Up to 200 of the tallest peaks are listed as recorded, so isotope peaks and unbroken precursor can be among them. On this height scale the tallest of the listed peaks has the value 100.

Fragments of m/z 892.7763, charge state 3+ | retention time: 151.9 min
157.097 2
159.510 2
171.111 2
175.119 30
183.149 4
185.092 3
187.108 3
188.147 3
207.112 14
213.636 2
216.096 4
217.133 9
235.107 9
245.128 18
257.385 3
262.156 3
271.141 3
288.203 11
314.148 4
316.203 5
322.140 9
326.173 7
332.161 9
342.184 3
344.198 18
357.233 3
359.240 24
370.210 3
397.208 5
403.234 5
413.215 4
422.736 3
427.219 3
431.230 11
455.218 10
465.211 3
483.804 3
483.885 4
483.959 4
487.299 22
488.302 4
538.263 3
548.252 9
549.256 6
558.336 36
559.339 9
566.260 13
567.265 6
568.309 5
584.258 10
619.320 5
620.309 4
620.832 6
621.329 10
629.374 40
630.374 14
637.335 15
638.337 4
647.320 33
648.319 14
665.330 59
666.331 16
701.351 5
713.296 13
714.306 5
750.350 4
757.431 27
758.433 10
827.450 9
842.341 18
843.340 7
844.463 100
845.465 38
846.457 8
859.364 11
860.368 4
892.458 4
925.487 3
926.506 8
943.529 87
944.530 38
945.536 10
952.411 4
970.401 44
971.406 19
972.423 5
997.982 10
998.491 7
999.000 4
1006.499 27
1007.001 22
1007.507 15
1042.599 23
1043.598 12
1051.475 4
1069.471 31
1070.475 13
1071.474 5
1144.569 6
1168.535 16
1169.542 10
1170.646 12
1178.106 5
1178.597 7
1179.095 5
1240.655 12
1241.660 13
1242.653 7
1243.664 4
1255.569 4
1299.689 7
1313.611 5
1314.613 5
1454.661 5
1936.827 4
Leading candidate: SFSPFVPLDEEEEQVVSQAAQAIR (almost certain)
Elemental formula: C118H182N30O41 | Precursor mass error: -0.3 ppm | Intensity explained: 71% | Backbone bonds with an ion: 16 of 23 | Source protein: Aldo/keto reductase (ABID13_001938, A0AA41K4Z3) | Precursor neutral mass: 2675.307 Da | Order not fixed by the main ion series: S1-F2, P4-F5, P7-E12
Assignments:
ion	m/z
y8	844.463
y9	943.529
b6	665.330
y6	629.374
y8+i	845.465
y9+i	944.530
y5	558.336
b6-18	647.320
y1	175.119
y18(2+)	1006.499
y7	757.431
y3	359.240
y10	1042.599
y4	487.299
y18(2+)+i	1007.001
PFV internal	344.198
PF internal	245.128
b6+i	666.331
y18(2+)+2i	1007.507
a6	637.335
a2	207.112
b6-18+i	648.319
y6+i	630.374
b5	566.260
PLDEEE internal	713.296
y11	1170.646
y10+i	1043.598
SPFV internal	431.230
y2	288.203
PLDEE internal	584.258
y18-17(2+)	997.982
y7+i	758.433
y9+2i	945.536
b3	322.140
y5+i	559.339
PF-28 internal	217.133
b2	235.107
b5-18	548.252
FSP internal	332.161
y9-17	926.506
y12	1299.689
y18-17(2+)+i	998.491
PLD internal	326.173
b5+i	567.265
b5-18+i	549.256
y21(2+)	1178.106
PLDEEE internal+i	714.306
SQ internal	216.096
y18-17(2+)+2i	999.000
FSP-18 internal	314.148
y4+i	488.302
a6+i	638.337
a5	538.263
SP internal	185.092
VS internal	187.108
y8(2+)	422.736
QAA internal	271.141
SP-28 internal	157.097

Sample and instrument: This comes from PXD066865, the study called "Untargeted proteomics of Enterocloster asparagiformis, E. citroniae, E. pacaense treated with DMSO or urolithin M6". Conditions of this sample: material: cell lysate; treatment: vehicle (DMSO); time: 4 h. Digestion enzyme: trypsin. Analysis was carried out on Orbitrap Fusion.